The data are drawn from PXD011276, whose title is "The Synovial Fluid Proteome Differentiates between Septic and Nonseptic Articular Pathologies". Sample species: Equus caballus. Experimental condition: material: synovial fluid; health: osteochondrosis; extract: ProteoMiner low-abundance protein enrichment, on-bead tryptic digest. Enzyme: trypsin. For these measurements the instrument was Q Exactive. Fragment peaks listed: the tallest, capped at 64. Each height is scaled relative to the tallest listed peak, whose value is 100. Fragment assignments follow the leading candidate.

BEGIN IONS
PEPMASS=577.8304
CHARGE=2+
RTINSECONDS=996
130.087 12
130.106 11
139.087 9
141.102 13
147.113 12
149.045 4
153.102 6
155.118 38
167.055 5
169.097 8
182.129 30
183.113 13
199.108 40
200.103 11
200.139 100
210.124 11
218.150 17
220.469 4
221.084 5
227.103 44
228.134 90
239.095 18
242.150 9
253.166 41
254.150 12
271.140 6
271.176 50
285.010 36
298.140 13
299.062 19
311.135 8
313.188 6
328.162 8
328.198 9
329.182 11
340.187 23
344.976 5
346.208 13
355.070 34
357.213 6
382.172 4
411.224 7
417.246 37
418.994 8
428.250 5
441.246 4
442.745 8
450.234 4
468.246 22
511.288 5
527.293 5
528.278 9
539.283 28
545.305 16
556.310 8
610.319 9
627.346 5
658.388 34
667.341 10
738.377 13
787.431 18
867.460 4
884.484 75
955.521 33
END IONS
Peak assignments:
130.087: y1-NH3
141.102: internal AP-CO
147.113: y1
169.097: internal AP
182.129: b2-H2O
183.113: b2-NH3
199.108: internal PE-CO
200.103: internal QA
200.139: b2
218.150: y2
227.103: internal PE
242.150: internal LQ
253.166: b3-H2O
254.150: b3-NH3
271.140: internal AQA
271.176: b3
298.140: internal APE
313.188: internal LQA
328.162: internal QAQ
328.198: y3-H2O
329.182: y3-NH3
340.187: internal PEL
346.208: y3
411.224: internal APEL
417.246: y4
441.246: internal LQAQ
442.745: y8++
468.246: internal PELQ
528.278: y5-NH3
539.283: internal PELQA
545.305: y5
658.388: y6
667.341: internal PELQAQ
787.431: y7
867.460: y8-NH3
884.484: y8
955.521: y9
First choice: AKAPELQAQAK, high
Modifications: none | Chemical formula: C50H87N15O16 | Calculated monoisotopic mass: 1153.6455 Da | Precursor error: +0.6 ppm | Intensity explained: 68% | Cleavages seen: 9 of 10 | Neutral mass: 1153.646 Da | Residues the ladder does not order: A1-K2